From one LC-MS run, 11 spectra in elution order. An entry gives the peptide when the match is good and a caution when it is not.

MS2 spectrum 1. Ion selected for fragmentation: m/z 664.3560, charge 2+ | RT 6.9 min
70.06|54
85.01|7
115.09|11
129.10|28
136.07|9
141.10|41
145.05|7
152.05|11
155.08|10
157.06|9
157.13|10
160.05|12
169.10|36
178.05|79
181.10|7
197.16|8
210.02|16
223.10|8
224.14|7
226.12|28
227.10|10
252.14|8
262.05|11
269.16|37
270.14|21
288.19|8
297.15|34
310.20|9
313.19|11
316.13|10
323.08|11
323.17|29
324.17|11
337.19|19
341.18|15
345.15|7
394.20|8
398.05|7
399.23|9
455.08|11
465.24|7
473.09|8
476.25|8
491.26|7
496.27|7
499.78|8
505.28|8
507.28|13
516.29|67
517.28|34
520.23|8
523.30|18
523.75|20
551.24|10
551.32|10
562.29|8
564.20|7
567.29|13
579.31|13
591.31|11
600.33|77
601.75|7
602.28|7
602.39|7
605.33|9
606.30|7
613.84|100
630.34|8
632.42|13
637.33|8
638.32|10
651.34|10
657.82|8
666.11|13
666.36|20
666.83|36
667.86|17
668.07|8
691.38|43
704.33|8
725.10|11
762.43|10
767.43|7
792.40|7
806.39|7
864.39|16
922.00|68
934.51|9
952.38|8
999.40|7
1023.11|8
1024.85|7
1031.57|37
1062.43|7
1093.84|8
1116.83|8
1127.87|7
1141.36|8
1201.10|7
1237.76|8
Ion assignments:
  70.06 imm(P)
  129.10 y(1)-H2O
  226.12 b(3)
  270.14 PAT internal
  297.15 b(4)
  337.19 APAP internal
  341.18 APAT internal
  394.20 b(5)
  465.24 b(6)
  507.28 y(11)-H2O^2
  516.29 y(11)^2
  523.30 y(5)
  591.31 b(14)^2
  600.33 y(13)^2
  637.33 b(8)
  691.38 y(7)
  762.43 y(8)
  934.51 y(10)
  1031.57 y(11)
Potential peptides: {"GAPAPATAPAPAAHK": "99%"}
Precursor error: -5.3 ppm
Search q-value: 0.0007
Residues the ladder does not order: G1-A2, P9-A10, P11-H14

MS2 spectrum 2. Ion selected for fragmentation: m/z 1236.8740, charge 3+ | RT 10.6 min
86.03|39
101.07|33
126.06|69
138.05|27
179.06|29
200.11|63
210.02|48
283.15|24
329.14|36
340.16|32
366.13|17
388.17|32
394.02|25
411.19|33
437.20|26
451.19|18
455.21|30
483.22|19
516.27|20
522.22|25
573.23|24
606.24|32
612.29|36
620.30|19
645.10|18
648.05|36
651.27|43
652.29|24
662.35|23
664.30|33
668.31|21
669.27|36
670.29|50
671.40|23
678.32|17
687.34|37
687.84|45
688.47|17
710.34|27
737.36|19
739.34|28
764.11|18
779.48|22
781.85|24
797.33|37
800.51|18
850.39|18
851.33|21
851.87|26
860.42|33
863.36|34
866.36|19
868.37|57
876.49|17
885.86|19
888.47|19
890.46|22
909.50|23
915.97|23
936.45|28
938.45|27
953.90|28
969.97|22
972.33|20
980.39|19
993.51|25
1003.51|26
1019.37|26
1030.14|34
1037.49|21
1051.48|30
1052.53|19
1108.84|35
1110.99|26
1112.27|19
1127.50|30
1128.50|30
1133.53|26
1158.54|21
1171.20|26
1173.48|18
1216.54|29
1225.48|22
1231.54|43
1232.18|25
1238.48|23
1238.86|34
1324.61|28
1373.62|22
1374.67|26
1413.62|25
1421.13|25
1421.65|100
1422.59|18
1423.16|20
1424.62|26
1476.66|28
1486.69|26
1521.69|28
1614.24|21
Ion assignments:
  200.11 b(2)
  329.14 b(3)
  411.19 y(7)-H2O^2
  483.22 b(5)
  522.22 b(6)-H2O
  651.27 b(7)-NH3
  668.31 b(7)
  687.34 y(13)^2
  710.34 y(6)
  739.34 b(8)
  868.37 b(9)
  936.45 y(8)
  1037.49 y(9)
  1127.50 y(34)^3
  1133.53 b(12)
  1421.13 y(28)^2
  1476.66 y(29)-H2O^2
Potential peptides: {"AQEGPGQAEPPAATEAQGADSENEPPAATPEPHEAEK": "90%"}
Precursor error: -12.3 ppm
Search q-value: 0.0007
Residues the ladder does not order: A1-Q2, G4-P5, G6-Q7, P10-A12, A13-E24, P25-A28, P30-E31, P32-K37

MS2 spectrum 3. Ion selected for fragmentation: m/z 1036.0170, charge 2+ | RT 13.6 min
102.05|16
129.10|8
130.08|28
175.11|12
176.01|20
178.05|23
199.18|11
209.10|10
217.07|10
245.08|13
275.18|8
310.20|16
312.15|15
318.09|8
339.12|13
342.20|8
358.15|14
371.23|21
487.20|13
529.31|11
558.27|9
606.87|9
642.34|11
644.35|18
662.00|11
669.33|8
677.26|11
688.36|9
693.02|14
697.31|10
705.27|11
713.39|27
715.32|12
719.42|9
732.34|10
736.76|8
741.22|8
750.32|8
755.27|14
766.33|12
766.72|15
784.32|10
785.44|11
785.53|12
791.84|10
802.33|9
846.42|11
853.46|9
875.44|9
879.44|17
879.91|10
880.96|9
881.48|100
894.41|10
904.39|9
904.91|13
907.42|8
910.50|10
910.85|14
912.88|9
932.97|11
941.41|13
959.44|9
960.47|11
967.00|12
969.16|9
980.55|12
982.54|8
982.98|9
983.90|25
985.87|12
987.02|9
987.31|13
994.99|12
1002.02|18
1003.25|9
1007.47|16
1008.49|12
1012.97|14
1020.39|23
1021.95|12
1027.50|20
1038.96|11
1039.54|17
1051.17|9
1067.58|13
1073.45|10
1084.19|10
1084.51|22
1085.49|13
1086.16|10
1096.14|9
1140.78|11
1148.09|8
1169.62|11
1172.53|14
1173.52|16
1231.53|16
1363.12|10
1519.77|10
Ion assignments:
  199.18 a(2)
  371.23 y(3)
  529.31 y(5)
  713.39 y(7)
  784.32 b(7)-H2O
  802.33 b(7)
  881.48 y(9)
  980.55 y(10)
  1027.50 p-NH3^2
  1067.58 y(11)
  1073.45 b(10)-H2O
  1172.53 b(11)-H2O
Potential peptides: {"LLEDDSETTSVPAPSSAPVR": "90%"}
Precursor error: +3.7 ppm
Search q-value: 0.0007
Residues the ladder does not order: L1-E7, P12-A13, P14-S15, S16-A17, P18-R20

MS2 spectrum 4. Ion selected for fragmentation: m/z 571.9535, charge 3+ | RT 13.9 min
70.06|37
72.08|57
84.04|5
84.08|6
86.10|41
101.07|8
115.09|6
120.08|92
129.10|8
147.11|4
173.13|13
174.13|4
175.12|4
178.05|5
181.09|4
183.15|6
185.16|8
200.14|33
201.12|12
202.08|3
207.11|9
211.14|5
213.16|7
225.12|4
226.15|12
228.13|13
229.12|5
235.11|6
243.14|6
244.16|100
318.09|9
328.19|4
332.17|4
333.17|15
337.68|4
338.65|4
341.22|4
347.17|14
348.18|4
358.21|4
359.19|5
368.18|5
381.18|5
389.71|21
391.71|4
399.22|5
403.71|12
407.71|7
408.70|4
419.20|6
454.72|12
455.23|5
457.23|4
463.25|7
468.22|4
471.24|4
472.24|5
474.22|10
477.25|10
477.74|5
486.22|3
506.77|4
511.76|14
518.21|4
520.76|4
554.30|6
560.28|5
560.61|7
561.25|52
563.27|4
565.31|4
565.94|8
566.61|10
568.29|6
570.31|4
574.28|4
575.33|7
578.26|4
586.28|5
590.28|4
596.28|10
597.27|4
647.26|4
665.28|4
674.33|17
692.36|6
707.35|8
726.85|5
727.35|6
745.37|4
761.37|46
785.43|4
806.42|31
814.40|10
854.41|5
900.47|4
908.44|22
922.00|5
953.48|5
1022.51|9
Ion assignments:
  70.06 imm(P)
  72.08 imm(V)
  84.08 imm(K-NH3)
  86.10 imm(L/I)
  120.08 imm(F)
  129.10 y(1)-H2O
  147.11 y(1)
  173.13 a(2)
  201.12 b(2)
  202.08 NS internal
  207.11 FS-CO internal
  211.14 PL internal
  226.15 y(2)-H2O
  235.11 FS internal
  244.16 y(2)
  318.09 SDD internal
  337.68 y(6)^2
  338.65 b(7)-NH3^2
  347.17 b(7)^2
  358.21 PLF internal
  359.19 y(3)
  381.18 y(7)^2
  403.71 b(8)^2
  454.72 y(8)^2
  474.22 y(4)
  477.25 b(9)^2
  511.76 b(10)-H2O^2
  520.76 b(10)^2
  561.25 y(5)
  565.94 p-H2O^3
  568.29 a(6)
  578.26 b(6)-H2O
  596.28 b(6)
  674.33 y(6)
  726.85 b(14)-H2O^2
  727.35 b(14)-NH3^2
  761.37 y(7)
  806.42 b(8)
  908.44 y(8)
  953.48 b(9)
  1022.51 b(10)-H2O
Potential peptides: {"VTGHNSPLFSLSDDPK": "99%"}
Precursor error: +1.0 ppm
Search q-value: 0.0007
Residues the ladder does not order: V1-T2, G3-S6

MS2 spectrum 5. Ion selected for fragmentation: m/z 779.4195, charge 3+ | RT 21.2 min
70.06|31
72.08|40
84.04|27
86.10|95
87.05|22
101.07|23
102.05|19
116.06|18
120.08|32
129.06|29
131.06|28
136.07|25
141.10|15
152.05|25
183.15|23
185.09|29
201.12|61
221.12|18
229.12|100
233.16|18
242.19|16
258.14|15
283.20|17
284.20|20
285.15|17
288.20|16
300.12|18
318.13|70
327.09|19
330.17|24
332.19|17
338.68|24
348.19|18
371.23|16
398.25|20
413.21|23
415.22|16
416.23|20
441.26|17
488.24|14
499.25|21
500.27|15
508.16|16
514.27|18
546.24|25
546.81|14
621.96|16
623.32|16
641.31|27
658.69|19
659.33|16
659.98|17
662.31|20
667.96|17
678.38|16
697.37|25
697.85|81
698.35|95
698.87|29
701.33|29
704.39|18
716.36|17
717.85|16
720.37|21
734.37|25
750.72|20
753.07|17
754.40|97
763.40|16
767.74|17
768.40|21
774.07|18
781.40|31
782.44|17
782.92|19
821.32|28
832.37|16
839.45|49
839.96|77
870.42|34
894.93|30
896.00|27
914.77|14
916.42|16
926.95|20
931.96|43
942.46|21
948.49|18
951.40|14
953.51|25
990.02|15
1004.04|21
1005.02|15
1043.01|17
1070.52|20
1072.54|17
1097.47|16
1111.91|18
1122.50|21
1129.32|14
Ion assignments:
  70.06 imm(P)
  72.08 imm(V)
  86.10 imm(L/I)
  201.12 a(2)
  229.12 b(2)
  284.20 LGI internal
  318.13 TTD internal
  330.17 b(3)
  413.21 b(4)-H2O
  546.24 b(5)
  641.31 b(6)-H2O
  659.33 b(6)
  697.85 y(14)^2
  698.35 y(14)^2 13C
  754.40 y(15)^2
  839.45 y(17)^2
  896.00 y(18)^2
  953.51 y(19)^2
  1004.04 y(20)^2
  1070.52 y(10)
  1072.54 b(22)-H2O^2
Potential peptides: {"DLTTDLGILPLGGEAVATETHGR": "90%"}
Precursor error: +14.8 ppm
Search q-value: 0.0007
Residues the ladder does not order: D1-L2, G7-I8, P10-G13, E14-R23

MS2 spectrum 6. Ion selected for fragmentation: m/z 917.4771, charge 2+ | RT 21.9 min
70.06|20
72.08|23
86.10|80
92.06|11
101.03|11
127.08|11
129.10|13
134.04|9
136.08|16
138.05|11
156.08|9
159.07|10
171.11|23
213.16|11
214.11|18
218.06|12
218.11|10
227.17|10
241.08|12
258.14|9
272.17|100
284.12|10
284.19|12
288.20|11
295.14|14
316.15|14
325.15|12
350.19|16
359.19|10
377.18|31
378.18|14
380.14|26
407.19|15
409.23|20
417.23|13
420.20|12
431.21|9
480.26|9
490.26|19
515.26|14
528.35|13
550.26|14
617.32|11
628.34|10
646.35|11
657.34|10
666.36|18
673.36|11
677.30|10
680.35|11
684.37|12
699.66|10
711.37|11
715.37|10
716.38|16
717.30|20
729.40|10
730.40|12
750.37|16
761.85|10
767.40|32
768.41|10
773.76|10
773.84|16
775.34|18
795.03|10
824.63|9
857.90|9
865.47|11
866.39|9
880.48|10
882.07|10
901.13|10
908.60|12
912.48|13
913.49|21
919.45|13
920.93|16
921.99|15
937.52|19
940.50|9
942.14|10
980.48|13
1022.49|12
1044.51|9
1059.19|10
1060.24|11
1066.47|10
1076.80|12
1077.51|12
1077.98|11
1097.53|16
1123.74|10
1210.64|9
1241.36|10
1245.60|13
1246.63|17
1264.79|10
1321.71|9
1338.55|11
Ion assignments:
  70.06 imm(P)
  72.08 imm(V)
  86.10 imm(L/I)
  136.08 imm(Y)
  272.17 y(2)
  377.18 b(4)
  515.26 y(5)
  628.34 y(6)
  646.35 b(7)
  729.40 y(14)^2
  912.48 y(9)
  1245.60 y(12)
Potential peptides: {"VGGYVLGEFGNLIAGDPR": "90%"}
Precursor error: -1.3 ppm
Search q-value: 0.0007
Residues the ladder does not order: V1-Y4, V5-L6, E8-F9, G10-L12, A14-D16, P17-R18

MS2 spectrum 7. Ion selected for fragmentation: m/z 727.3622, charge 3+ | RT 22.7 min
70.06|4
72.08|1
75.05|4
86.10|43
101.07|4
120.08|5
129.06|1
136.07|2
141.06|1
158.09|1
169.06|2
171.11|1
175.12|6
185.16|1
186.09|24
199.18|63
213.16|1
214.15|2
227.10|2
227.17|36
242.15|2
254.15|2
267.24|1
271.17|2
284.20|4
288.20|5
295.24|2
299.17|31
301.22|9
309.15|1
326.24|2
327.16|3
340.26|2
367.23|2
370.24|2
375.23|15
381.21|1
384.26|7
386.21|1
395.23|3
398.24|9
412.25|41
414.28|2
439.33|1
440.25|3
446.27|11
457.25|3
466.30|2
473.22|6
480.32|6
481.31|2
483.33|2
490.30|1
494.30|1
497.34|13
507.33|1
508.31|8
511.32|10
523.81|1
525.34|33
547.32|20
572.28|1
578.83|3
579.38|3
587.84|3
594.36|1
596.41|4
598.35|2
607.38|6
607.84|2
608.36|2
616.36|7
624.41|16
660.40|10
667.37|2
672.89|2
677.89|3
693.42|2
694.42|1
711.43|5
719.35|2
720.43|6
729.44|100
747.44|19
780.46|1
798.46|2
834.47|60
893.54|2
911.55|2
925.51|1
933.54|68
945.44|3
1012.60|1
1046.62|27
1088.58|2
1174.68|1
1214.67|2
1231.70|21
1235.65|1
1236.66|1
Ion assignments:
  70.06 imm(P)
  72.08 imm(V)
  86.10 imm(L/I)
  101.07 imm(Q)
  120.08 imm(F)
  136.07 imm(Y)
  158.09 y(1)-NH3
  175.12 y(1)
  199.18 a(2)
  227.17 b(2)
  457.25 y(4)
  473.22 y(8)^2
  572.28 y(5)
  719.35 y(6)
  925.51 b(8)
  945.44 y(8)
  1088.58 b(9)
  1235.65 b(10)
  1236.66 b(10) 13C
Potential peptides: {"ILFSHLVDYFPEFDGPQR": "90%"}
Precursor error: -4.2 ppm
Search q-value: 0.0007
Residues the ladder does not order: F3-D8, P11-E12, G15-Q17

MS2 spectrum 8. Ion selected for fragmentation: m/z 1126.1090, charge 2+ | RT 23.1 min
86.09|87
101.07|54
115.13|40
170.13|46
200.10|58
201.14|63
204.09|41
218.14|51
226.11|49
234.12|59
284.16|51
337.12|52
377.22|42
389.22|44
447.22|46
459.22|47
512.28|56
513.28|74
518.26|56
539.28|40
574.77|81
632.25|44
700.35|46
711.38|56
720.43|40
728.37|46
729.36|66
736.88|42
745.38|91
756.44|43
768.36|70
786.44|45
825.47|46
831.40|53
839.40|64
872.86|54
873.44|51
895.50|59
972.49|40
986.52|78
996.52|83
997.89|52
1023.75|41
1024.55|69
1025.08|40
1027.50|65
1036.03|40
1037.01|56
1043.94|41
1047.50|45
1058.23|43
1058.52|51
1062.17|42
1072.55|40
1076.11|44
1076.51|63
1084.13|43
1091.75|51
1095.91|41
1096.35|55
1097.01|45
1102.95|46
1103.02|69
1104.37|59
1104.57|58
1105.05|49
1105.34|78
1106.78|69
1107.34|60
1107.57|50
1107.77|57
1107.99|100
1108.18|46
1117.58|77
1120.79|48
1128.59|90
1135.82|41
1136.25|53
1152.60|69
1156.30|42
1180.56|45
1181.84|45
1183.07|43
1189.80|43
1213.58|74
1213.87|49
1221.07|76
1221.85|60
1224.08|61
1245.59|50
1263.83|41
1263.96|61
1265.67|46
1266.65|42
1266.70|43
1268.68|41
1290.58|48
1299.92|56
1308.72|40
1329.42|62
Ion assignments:
  86.09 imm(L/I)
  389.22 b(3)
  512.28 y(4)
  518.26 b(4)
  711.38 y(6)
  728.37 b(6)-NH3
  745.38 b(6)
  873.44 b(7)
  895.50 y(8)
  986.52 b(8)
  1024.55 y(9)
  1117.58 p-NH3^2
  1152.60 y(10)
  1265.67 y(11)
Potential peptides: {"FLQENIQLLQEALAQDLHK": "99%"}
Precursor error: +1.2 ppm
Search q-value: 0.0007
Residues the ladder does not order: F1-Q3, N5-I6, A12-L13, A14-Q15, D16-K19

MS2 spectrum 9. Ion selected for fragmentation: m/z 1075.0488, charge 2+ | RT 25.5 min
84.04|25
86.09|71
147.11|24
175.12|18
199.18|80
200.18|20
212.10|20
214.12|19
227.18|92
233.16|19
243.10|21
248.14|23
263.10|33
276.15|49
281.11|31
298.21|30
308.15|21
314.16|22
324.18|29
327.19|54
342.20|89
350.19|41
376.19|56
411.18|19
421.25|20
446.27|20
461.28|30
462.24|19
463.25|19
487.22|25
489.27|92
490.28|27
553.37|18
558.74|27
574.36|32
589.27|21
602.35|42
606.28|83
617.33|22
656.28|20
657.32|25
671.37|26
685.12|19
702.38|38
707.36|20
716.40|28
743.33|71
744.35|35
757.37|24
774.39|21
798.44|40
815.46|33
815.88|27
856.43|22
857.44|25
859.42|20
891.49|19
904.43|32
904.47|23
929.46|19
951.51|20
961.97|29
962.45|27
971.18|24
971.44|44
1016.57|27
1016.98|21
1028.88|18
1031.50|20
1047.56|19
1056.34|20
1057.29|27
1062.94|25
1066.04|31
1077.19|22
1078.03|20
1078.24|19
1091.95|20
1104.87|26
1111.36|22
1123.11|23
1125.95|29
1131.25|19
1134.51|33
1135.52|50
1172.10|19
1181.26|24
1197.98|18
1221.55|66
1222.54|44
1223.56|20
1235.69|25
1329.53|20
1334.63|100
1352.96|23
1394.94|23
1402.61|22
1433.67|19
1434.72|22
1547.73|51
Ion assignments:
  84.04 imm(E-H2O)
  86.09 imm(L/I)
  147.11 y(1)
  199.18 a(2)
  227.18 b(2)
  276.15 y(2)
  342.20 b(3)
  462.24 y(3)
  489.27 b(4)
  574.36 a(5)
  602.35 b(5)
  606.28 y(5)
  716.40 b(6)
  743.33 y(6)
  774.39 y(13)^2
  798.44 b(7)-NH3
  815.46 b(7)
  856.43 y(7)
  904.47 y(15)^2
  961.97 y(16)^2
  971.44 y(8)
  1066.04 p-H2O^2
  1134.51 y(9)
  1221.55 y(10)
  1334.63 y(11)
  1547.73 y(13)
Potential peptides: {"LLDFINVLSYDLHGSWEK": "99%"}
Precursor error: -2.8 ppm
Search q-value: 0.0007
Residues the ladder does not order: G14-S15

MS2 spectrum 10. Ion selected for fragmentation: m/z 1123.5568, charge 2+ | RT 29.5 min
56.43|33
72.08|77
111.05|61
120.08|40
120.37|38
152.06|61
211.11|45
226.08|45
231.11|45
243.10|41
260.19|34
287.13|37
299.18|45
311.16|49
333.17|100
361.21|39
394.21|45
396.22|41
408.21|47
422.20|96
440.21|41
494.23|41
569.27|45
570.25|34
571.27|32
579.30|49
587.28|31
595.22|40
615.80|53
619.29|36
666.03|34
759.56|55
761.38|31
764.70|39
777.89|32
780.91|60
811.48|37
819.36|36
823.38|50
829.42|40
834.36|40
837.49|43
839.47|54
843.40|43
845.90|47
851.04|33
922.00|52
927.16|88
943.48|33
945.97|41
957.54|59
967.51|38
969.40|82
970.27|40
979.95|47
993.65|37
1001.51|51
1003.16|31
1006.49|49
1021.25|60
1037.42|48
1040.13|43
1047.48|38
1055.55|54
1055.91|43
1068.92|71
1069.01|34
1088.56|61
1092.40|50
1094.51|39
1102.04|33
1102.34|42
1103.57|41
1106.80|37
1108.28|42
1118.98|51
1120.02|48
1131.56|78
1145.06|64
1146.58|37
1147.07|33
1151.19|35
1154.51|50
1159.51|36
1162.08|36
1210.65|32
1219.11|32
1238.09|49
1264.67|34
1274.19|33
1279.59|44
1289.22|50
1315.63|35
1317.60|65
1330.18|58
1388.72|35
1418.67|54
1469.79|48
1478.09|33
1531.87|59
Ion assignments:
  120.08 imm(F)
  211.11 b(2)
  422.20 b(4)-H2O
  440.21 b(4)
  569.27 b(5)-H2O
  570.25 b(5)-NH3
  579.30 y(5)
  587.28 b(5)
  829.42 b(7)
  839.47 y(7)
  945.97 y(17)-NH3^2
  967.51 y(9)
  1279.59 b(11)
Potential peptides: {"[Gln->pyro-Glu]-QVQTFLEYTDAGALFVFGEK": "90%"}
Precursor error: +2.1 ppm
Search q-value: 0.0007
Residues the ladder does not order: Q1-V2, Q3-T4, L6-E7, Y8-A11, G12-A13, L14-F15, V16-K20

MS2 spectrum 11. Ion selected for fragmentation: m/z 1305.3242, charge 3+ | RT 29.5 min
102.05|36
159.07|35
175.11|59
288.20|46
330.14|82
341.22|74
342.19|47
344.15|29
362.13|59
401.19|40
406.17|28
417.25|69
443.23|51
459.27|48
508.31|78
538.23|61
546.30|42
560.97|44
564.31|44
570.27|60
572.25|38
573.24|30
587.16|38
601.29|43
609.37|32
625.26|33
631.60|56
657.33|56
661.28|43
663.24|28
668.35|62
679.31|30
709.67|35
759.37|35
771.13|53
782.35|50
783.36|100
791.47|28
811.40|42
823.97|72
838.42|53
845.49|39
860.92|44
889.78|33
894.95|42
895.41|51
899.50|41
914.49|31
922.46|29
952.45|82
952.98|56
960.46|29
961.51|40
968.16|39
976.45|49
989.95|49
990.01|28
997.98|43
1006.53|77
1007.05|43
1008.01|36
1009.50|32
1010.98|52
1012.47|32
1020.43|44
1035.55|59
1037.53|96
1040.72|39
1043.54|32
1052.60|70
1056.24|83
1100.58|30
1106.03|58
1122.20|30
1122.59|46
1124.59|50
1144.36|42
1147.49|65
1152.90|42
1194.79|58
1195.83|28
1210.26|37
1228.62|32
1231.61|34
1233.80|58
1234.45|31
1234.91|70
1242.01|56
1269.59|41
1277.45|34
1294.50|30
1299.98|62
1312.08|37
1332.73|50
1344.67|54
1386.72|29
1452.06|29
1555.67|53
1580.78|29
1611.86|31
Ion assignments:
  288.20 y(2)
  417.25 y(3)
  572.25 b(5)
  922.46 y(7)
  952.45 b(17)^2
  1012.47 b(9)-NH3
  1035.55 y(8)
  1124.59 b(10)-H2O
  1269.59 b(12)-NH3
  1332.73 y(11)
  1580.78 y(13)
Potential peptides: {"DLLDDLKSELSGNFEQVILGM[Oxidation]M[Oxidation]TPTVLYDVQELR": "60%"}

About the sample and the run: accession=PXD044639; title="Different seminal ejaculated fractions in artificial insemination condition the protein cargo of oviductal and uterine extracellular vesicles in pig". Species sampled: Sus scrofa domesticus. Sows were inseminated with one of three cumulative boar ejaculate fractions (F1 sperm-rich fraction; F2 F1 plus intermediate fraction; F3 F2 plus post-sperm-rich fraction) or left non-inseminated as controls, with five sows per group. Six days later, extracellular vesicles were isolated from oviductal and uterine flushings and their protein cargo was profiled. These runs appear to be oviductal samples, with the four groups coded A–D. Recorded for this sample: strain: Large White x Landrace crossbred sows; time: day 6 after onset of estrus or insemination; method: Agilent 6550 Q-TOF, reversed-phase C18, positive ESI, auto MS/MS. Proteins were digested with trypsin. The peptide ions were fragmented by CID.